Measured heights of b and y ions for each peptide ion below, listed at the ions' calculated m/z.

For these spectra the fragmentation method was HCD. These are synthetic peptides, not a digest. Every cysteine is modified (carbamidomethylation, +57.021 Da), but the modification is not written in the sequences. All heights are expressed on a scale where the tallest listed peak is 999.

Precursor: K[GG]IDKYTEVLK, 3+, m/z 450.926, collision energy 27
- 1108.625 | 100 "y9"
- 1091.573 | 130 "b8"
- 995.541 | 280 "y8"
- 992.505 | 160 "b7"
- 880.514 | 130 "y7"
- 863.462 | 60 "b6"
- 762.414 | 110 "b5"
- 752.419 | 659 "y6"
- 599.351 | 150 "b4"
- 589.356 | 999 "y5"
- 554.816 | 460 "y9++"
- 546.290 | 90 "b8++"
- 498.274 | 899 "y8++"
- 496.756 | 120 "b7++"
- 488.308 | 589 "y4"
- 471.256 | 120 "b3"
- 440.761 | 220 "y7++"
- 381.711 | 30 "b5++"
- 376.713 | 130 "y6++"
- 359.265 | 330 "y3"
- 356.229 | 130 "b2"
- 295.181 | 160 "y5++"
- 260.197 | 460 "y2"
- 147.113 | 809 "y1"

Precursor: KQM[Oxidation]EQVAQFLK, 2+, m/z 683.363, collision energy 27
- 1237.625 | 456 "y10"
- 1219.614 | 825 "b10"
- 1109.566 | 999 "y9"
- 1106.530 | 793 "b9"
- 962.531 | 543 "y8"
- 959.461 | 858 "b8"
- 833.488 | 445 "y7"
- 831.403 | 456 "b7"
- 760.366 | 413 "b6"
- 705.429 | 293 "y6"
- 661.297 | 206 "b5"
- 619.316 | 739 "y10++"
- 610.311 | 782 "b10++"
- 606.361 | 619 "y5"
- 553.769 | 413 "b9++"
- 535.324 | 391 "y4"
- 480.234 | 413 "b8++"
- 416.205 | 358 "b7++"
- 407.265 | 586 "y3"
- 404.196 | 119 "b3"
- 260.197 | 695 "y2"
- 257.161 | 271 "b2"
- 147.113 | 684 "y1"

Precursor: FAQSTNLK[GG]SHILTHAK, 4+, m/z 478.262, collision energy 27
- 906.516 | 140 "y8"
- 819.484 | 60 "y7"
- 782.434 | 749 "y13++"
- 738.918 | 190 "y12++"
- 688.394 | 559 "y11++"
- 682.425 | 160 "y6"
- 671.349 | 779 "b11++"
- 631.372 | 619 "y10++"
- 588.323 | 120 "y15+++"
- 574.830 | 999 "y9++"
- 569.341 | 380 "y5"
- 564.644 | 140 "y14+++"
- 521.958 | 100 "y13+++"
- 456.257 | 250 "y4"
- 453.761 | 549 "y8++"
- 447.902 | 230 "b11+++"
- 434.203 | 80 "b4"
- 421.251 | 150 "y10+++"
- 355.209 | 50 "y3"
- 347.171 | 180 "b3"
- 219.113 | 400 "b2"
- 218.150 | 90 "y2"
- 147.113 | 180 "y1"

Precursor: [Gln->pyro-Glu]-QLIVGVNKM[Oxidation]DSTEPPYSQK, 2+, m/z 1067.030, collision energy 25
- 1771.857 | 30 "b16"
- 1696.785 | 30 "y15"
- 1540.695 | 70 "y13"
- 1426.652 | 30 "y12"
- 1414.688 | 230 "b13"
- 1298.557 | 50 "y11"
- 1285.646 | 10 "b12"
- 1184.598 | 10 "b11"
- 1151.521 | 50 "y10"
- 1097.566 | 100 "b10"
- 1036.495 | 130 "y9"
- 982.539 | 20 "b9"
- 954.972 | 40 "y17++"
- 949.463 | 30 "y8"
- 898.430 | 140 "y16++"
- 848.896 | 170 "y15++"
- 848.415 | 50 "y7"
- 820.385 | 30 "y14++"
- 770.851 | 80 "y13++"
- 719.372 | 999 "y6"
- 713.830 | 20 "y12++"
- 622.320 | 70 "y5"
- 593.366 | 70 "b6"
- 525.267 | 20 "y4"
- 494.297 | 170 "b5"
- 437.276 | 70 "b4"
- 362.203 | 140 "y3"
- 338.207 | 60 "b3"
- 275.171 | 40 "y2"
- 147.113 | 30 "y1"